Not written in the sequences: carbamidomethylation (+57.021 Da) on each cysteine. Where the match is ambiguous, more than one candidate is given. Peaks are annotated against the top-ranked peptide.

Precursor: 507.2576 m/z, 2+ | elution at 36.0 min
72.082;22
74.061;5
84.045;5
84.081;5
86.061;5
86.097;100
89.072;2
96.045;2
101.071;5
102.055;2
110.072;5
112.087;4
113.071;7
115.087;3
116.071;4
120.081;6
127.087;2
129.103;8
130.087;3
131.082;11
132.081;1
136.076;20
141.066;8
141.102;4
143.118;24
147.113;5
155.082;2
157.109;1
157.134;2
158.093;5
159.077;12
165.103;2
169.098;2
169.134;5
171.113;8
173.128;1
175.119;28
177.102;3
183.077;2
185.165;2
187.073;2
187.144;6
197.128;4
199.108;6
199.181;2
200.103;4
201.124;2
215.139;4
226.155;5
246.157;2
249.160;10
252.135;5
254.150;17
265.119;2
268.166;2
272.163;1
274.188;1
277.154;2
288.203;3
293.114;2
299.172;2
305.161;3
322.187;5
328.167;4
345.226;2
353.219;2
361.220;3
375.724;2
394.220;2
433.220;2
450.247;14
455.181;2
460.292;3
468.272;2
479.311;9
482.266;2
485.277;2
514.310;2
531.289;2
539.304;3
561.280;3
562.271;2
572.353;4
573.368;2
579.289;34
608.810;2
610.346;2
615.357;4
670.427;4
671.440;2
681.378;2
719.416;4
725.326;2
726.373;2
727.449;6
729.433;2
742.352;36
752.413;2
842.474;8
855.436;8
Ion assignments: 175.119 -> y1 +R, 322.187 -> y2 +F, 450.247 -> y3 +Q, 579.289 -> y4 +E, 742.352 -> y5 +Y, 855.436 -> y6 +L, 159.077 -> b2 +GT, 272.163 -> b3 +L, 157.109 -> y1-H2O, 158.093 -> y1-NH3, 305.161 -> y2-NH3, 433.220 -> y3-NH3, 561.280 -> y4-H2O, 725.326 -> y5-NH3, 141.066 -> b2-H2O, 254.150 -> b3-H2O, 131.082 -> a2, 187.144 -> internal TL-CO, 197.128 -> internal TL-H2O, 215.139 -> internal TL, 249.160 -> internal LY-CO, 265.119 -> internal YE-CO, 277.154 -> internal LY, 293.114 -> internal YE, 74.061 -> Imm-T, 84.045 -> Imm-E-H2O, 86.097 -> Imm-L/I, 101.071 -> Imm-Q, 102.055 -> Imm-E, 112.087 -> Imm-R-NH3, 120.081 -> Imm-F, 136.076 -> Imm-Y
Candidate sequences: {"GTLYEQFR": "99%"}
Chemical formula: C46H68N12O14; Error: +2.8 ppm; Share of listed intensity explained: 59%; Backbone bonds with an ion: 6 of 7

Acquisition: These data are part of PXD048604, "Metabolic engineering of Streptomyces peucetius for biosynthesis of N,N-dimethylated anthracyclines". Sample organism: Streptomyces peucetius subsp. caesius. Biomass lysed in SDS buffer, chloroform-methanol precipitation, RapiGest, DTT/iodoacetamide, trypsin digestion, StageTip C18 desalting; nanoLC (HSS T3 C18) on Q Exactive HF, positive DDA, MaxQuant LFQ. Digestion of the proteins employed trypsin. MS2 spectra: HCD, acquired on Q Exactive HF.